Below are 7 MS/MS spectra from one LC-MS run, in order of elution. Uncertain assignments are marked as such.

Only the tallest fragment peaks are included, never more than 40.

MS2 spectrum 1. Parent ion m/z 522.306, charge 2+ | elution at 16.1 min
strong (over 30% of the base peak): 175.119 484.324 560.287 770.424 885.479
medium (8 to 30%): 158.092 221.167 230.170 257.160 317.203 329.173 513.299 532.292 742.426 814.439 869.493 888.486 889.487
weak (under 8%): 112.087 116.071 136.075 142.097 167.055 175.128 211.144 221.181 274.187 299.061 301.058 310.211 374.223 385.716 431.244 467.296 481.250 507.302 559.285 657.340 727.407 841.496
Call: (+229.16)-SGGEPLVR (0.99)
Backbone bonds with an ion: 7 of 7
Measured neutral mass: 1042.597 Da
Interpreted peaks: y1 175.119 | b4 560.287 | y4 484.324 | b6 770.424 | tag ion 230.170 | b7 869.493 | a4 532.292 | y2-17 257.160 | a6 742.426 | y1-17 158.092 | b1 317.203 | precursor-18(2+) 513.299 | y4-17 467.296 | y7 727.407 | imm(R-17) 112.087 | a7 841.496 | b5 657.340 | b3 431.244 | b2 374.223 | int. PL 211.144 | y2 274.187 | int. PLV 310.211

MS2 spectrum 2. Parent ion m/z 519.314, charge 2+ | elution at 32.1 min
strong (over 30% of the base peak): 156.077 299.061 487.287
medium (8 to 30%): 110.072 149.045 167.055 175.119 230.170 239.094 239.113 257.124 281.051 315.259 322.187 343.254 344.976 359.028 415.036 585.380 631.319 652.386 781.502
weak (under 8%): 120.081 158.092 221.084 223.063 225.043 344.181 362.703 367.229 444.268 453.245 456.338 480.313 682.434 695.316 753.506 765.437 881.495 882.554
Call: (+229.16)-LLEPVTH (0.99)
Backbone bonds with an ion: 6 of 6
Measured neutral mass: 1036.613 Da
Interpreted peaks: y1 156.077 | b3 585.380 | b1 343.254 | y2 257.124 | imm(H) 110.072 | tag ion 230.170 | a1 315.259 | y2-18 239.113 | b5 781.502 | a5 753.506 | b4 682.434 | b2 456.338 | b6 882.554 | y4 453.245

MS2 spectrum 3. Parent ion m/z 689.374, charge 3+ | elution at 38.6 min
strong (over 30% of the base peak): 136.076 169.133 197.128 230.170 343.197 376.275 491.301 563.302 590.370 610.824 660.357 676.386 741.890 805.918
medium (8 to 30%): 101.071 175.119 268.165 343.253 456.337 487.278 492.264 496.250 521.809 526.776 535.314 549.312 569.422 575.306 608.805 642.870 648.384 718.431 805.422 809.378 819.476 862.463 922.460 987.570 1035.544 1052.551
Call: (+229.16)-MRPDSHVPAVYQLPVGA (0.90)
Backbone bonds with an ion: 7 of 16
Measured neutral mass: 2065.100 Da
Interpreted peaks: b10(2+) 660.357 | b12(2+) 805.918 | y4 343.197 | tag ion 230.170 | imm(Y) 136.076 | b9(2+) 610.824 | b11(2+) 741.890 | b7(2+) 526.776 | b7 1052.551 | int. VPA 268.165 | imm(Q) 101.071 | b13(2+) 862.463 | b8(2+) 575.306

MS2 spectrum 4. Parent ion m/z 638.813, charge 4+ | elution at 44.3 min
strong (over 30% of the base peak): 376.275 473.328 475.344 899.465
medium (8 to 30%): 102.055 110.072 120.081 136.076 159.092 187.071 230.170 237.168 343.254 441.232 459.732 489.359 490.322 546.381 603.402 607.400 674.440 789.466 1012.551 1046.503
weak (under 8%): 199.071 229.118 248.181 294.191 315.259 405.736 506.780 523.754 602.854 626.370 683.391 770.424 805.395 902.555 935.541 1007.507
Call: (+229.16)-IFPM(+15.99)DSAFYSGTDESGEPK(+229.16) (0.85)
Backbone bonds with an ion: 5 of 18
Measured neutral mass: 2551.223 Da
Interpreted peaks: y1 376.275 | y2 473.328 | imm(F) 120.081 | tag ion 230.170 | imm(Y) 136.076 | y2(2+) 237.168 | b2 490.322 | b1 343.254 | imm(E) 102.055 | int. GE 187.071 | a1 315.259 | b7 1007.507

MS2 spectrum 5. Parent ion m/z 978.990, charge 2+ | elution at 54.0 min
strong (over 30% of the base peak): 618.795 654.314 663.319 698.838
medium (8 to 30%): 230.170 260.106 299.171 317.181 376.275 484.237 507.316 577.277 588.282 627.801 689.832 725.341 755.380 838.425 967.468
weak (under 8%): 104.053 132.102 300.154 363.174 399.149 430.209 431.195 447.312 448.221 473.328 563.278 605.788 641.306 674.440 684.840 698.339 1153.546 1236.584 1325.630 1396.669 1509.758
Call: (+229.16)-ENDHLEWTAALMQGL (0.99)
Backbone bonds with an ion: 11 of 14
Measured neutral mass: 1955.965 Da
Interpreted peaks: b10(2+) 698.838 | b9-18(2+) 654.314 | b9(2+) 663.319 | b8-18(2+) 618.795 | b8(2+) 627.801 | b7(2+) 577.277 | int. MQ 260.106 | b6 967.468 | y3-18 299.171 | b11(2+) 755.380 | b5 838.425 | y3 317.181 | b3 588.282 | b4 725.341 | b10-18(2+) 689.832 | tag ion 230.170 | y3-17 300.154 | b10 1396.669 | y4 448.221 | imm(M) 104.053 | y1 132.102 | b7 1153.546 | y4-17 431.195 | b9 1325.630 | b11 1509.758 | b8-18 1236.584 | y4-18 430.209

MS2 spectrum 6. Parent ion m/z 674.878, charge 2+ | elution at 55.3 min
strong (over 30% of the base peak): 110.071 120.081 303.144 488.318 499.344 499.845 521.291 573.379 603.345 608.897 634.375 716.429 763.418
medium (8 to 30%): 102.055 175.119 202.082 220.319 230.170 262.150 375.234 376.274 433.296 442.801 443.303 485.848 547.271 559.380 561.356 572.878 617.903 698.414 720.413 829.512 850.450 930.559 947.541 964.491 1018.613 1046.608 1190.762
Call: (+229.16)-LDYVLGGVHF (0.35)
Measured neutral mass: 1347.741 Da
Interpreted peaks: imm(H) 110.071 | y2 303.144 | b3-18 603.345 | imm(F) 120.081 | b7 947.541 | tag ion 230.170 | b8 1046.608 | b4 720.413 | a8 1018.613

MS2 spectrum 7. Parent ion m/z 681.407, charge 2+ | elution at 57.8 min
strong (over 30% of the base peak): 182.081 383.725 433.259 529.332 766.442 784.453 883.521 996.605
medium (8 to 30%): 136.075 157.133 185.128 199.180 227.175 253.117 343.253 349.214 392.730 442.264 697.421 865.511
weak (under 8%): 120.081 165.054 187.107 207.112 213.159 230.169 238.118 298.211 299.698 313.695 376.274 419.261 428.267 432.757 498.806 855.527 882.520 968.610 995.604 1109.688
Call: (+229.16)-LWPASVLLAY (0.99)
Backbone bonds with an ion: 8 of 9
Measured neutral mass: 1360.799 Da
Interpreted peaks: b6 883.521 | b7 996.605 | b5-18 766.442 | b5 784.453 | b2 529.332 | y1 182.081 | y2 253.117 | int. LA 185.128 | b6-18 865.511 | b4 697.421 | int. LL 227.175 | int. LA-28 157.133 | b1 343.253 | imm(Y) 136.075 | int. LL-28 199.180 | a6 855.527 | b8 1109.688 | tag ion 230.169 | int. VL 213.159 | int. LLA 298.211 | a7 968.610 | int. SV 187.107

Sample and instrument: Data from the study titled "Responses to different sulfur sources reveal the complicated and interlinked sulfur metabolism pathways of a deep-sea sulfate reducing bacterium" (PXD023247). Origin (species): Oceanidesulfovibrio marinus. Experimental condition: run type: fraction series; strain: CS1; material: cells. Cleaved with trypsin. Fragment spectra were generated by HCD and measured on Q Exactive Plus.